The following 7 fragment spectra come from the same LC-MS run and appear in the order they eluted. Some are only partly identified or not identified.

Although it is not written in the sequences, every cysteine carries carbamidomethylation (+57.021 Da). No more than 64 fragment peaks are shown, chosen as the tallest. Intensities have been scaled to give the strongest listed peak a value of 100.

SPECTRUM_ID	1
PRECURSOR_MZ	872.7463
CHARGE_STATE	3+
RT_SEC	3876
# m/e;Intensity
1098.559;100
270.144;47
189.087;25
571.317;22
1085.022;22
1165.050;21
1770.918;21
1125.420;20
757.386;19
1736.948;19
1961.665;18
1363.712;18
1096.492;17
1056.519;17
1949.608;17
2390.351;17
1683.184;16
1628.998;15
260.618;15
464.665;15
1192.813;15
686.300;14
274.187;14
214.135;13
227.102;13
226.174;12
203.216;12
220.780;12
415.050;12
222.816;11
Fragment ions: nothing assigned
Best match: unknown

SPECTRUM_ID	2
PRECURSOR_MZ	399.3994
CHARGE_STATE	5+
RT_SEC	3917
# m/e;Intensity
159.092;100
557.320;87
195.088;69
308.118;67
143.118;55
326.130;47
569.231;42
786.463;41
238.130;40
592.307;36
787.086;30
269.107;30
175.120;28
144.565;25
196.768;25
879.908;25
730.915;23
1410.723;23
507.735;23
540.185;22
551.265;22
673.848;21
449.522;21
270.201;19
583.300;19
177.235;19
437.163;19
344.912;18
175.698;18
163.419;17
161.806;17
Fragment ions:
175.120,y1+ +R
557.320,y4+ +PWV
786.463,y6+ +TK
592.307,y9++ +EMH
195.088,b2+ +HG
326.130,b3+ +M
569.231,b5+ +WG
583.300,y9-H2O++
308.118,b3-H2O+
269.107,int(MH)
159.092,Imm-W
Best match: HGMWGAGLEMHTKPWVR [probable, 90%]

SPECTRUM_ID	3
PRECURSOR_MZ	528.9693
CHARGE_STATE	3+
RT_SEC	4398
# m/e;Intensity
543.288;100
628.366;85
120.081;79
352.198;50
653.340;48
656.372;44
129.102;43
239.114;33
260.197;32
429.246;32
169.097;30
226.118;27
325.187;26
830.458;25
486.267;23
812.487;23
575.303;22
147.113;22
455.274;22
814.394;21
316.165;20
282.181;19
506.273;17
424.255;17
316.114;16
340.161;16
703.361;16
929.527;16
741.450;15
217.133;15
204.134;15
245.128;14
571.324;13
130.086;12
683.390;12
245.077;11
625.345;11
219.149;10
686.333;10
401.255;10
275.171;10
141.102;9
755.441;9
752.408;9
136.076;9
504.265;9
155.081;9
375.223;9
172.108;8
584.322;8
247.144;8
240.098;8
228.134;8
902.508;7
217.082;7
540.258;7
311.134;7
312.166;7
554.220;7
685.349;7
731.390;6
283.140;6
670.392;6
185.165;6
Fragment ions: nothing assigned
Best match: not identified

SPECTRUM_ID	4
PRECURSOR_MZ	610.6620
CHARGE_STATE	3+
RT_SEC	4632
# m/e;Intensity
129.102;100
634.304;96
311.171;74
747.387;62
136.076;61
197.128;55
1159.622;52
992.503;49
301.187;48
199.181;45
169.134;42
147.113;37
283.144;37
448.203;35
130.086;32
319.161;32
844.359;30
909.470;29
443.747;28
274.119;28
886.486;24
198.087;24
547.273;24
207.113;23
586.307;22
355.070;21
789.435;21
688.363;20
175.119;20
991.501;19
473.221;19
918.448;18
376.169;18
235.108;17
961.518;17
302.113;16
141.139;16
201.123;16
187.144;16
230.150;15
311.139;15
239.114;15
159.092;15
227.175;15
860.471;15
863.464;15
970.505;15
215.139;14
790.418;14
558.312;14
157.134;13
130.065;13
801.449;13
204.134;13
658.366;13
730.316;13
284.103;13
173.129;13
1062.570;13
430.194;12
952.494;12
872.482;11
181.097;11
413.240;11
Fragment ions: nothing assigned
Best match: unassigned

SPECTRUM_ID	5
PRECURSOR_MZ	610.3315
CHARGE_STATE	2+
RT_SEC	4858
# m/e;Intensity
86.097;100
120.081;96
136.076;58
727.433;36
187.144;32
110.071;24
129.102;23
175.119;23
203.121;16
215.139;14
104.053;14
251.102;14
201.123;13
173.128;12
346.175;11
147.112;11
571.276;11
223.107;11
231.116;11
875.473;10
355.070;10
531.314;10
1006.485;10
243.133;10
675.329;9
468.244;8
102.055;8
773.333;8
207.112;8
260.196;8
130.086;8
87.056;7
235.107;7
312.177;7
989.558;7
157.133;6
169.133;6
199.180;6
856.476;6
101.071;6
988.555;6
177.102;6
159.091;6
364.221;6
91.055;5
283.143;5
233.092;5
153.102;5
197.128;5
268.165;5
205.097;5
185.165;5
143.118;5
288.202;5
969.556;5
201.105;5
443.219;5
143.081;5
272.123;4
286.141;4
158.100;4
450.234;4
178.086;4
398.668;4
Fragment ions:
147.112,y1+ +K
215.139,b2+ +TI
129.102,y1-H2O+
130.086,y1-NH3+
197.128,b2-H2O+
187.144,a2+
86.097,Imm-L/I
87.056,Imm-N
102.055,Imm-E
Best match: TISENLGGTLSK [unlikely, 30%]; else ITEEIRACVK selected as M+1 [unlikely, 5%]
Different peptides fit this precursor.

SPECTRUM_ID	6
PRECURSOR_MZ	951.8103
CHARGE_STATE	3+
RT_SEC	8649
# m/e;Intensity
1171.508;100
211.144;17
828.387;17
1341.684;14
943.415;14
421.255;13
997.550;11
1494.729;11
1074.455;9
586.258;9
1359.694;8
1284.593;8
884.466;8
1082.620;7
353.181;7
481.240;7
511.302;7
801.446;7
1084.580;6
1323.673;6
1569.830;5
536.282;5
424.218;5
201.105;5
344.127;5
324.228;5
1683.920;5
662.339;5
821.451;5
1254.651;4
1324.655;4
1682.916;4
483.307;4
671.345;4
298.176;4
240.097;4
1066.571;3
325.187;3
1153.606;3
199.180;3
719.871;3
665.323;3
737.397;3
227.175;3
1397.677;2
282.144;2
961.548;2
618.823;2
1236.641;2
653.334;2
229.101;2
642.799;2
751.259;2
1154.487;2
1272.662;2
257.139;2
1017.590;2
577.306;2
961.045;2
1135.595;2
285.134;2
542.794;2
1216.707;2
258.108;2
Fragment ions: nothing assigned
Best match: none found

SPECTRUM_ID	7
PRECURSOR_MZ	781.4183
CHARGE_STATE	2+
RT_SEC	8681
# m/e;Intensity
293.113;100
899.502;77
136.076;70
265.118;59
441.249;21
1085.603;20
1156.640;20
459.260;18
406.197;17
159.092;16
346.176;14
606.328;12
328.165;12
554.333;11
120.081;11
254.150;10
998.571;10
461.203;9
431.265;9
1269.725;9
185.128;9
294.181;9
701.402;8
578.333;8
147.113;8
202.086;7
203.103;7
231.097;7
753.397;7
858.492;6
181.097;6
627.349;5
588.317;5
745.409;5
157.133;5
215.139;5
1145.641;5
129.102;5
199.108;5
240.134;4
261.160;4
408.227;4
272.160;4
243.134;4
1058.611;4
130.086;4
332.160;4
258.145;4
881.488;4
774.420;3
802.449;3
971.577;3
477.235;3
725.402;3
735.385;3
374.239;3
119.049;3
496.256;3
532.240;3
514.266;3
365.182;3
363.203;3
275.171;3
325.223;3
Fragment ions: nothing assigned
Best match: no reliable match

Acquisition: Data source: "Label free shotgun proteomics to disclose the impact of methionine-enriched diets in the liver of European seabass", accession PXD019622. The sample under study is from Dicentrarchus labrax. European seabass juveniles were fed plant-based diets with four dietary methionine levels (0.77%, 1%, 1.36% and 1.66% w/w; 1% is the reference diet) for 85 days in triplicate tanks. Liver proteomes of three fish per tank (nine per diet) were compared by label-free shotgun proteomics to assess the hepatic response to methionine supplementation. The sample: material: liver; time: 85 days of feeding. Digestion of the proteins employed trypsin. The instrument in this experiment was Q Exactive.